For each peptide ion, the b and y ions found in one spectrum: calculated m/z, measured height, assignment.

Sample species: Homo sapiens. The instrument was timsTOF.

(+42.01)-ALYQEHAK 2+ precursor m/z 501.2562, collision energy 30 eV
218.15 83 y2
355.21 46 y3
484.25 100 y4
518.26 49 b4
647.30 54 b5
775.37 28 y6
784.36 43 b6
855.40 38 b7
888.46 41 y7

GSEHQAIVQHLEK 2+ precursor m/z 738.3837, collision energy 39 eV
389.24 43 y3
411.16 55 b4
526.30 59 y4
539.22 68 b5
610.26 71 b6
654.36 59 y5
723.34 56 b7
753.43 100 y6
822.41 62 b8
866.51 43 y7
937.55 45 y8
950.47 38 b9
1065.61 19 y9
1200.61 23 b11

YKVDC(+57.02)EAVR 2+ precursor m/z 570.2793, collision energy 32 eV
292.17 41 b2
391.23 45 b3
506.26 88 b4
634.30 44 y5
749.32 100 y6
848.39 88 y7
976.49 80 y8

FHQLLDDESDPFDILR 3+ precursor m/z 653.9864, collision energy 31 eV
285.13 36 b2
380.72 100 y6^2
401.29 42 y3
413.19 41 b3
435.21 13 b7^2
499.73 47 b8^2
516.31 33 y4
526.28 23 b4
639.36 13 b5
649.29 43 b11^2
663.38 41 y5
754.39 51 b6
760.44 52 y6
869.42 51 b7
875.46 23 y7
962.49 31 y8
998.46 33 b8
1085.49 13 b9
1091.54 27 y9
1200.52 23 b10

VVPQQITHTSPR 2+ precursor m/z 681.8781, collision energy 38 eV
359.20 59 y3
460.25 71 y4
597.31 91 y5
698.36 67 y6
811.44 57 y7
939.50 28 y8
1067.56 11 y9
1164.61 100 y10

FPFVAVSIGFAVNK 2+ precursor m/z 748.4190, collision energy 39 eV
360.22 69 y3
392.20 96 b3
661.37 73 b6
748.40 100 b7
1104.64 64 y11
1235.68 62 b12

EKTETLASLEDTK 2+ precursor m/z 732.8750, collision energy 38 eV
248.16 41 y2
258.14 57 b2
359.19 100 b3
363.19 49 y3
488.24 51 b4
492.23 28 y4
589.28 51 b5
605.31 71 y5
692.35 57 y6
702.37 47 b6
763.38 93 y7
773.40 77 b7
876.47 85 y8
977.51 46 y9
1106.56 42 y10
1207.61 15 y11
1217.59 58 b11